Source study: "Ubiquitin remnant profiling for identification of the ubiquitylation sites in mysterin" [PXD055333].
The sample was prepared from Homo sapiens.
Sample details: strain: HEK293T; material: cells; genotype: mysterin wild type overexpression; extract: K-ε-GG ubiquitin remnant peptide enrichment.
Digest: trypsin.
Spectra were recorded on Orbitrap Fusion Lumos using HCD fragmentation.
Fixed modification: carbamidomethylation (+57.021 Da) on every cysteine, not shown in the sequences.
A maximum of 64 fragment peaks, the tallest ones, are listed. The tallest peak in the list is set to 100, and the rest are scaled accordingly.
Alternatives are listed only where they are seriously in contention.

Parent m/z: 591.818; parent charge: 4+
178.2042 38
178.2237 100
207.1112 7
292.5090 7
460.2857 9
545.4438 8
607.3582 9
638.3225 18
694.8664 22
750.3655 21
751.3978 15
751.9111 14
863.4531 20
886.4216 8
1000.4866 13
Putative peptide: YKETDLLILFKDDYFAK[GG]K [fairly confident, 85%] / another sequence or form [doubtful, 15%]
PTMs: a diglycine remnant of ubiquitin on K17; Intensity explained: 41%; Protein: Lupus La protein (SSB, P05455); Location: 175-192; Taxon: Homo sapiens; Neutral mass: 2363.243 Da
Matched peaks: 460.2857 [y3], 607.3582 [y4], 1000.4866 [y7], 638.3225 [y9^2], 694.8664 [y10^2], 751.3978 [y11^2], 750.3655 [b6], 863.4531 [b7]